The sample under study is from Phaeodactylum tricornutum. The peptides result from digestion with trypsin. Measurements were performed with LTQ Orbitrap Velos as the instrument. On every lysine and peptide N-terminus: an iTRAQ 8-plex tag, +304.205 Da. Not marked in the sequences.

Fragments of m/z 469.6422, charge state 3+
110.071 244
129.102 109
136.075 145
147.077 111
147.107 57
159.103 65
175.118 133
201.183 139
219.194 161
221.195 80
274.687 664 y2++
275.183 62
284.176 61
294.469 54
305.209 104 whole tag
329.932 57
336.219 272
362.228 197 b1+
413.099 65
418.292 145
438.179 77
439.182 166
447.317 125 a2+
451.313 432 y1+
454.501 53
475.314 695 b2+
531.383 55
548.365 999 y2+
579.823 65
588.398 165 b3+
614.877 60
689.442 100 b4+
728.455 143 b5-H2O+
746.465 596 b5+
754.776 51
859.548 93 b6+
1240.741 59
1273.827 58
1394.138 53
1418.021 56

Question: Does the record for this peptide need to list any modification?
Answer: None.

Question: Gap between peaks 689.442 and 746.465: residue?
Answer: gap=57.023; residue=glycine (G); residue mass=57.021

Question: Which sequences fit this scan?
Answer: GLLTGLPK - 99%

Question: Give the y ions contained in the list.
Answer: y1 and y2.

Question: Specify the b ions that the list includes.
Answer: b1, b2, b3, b4, b5 and b6.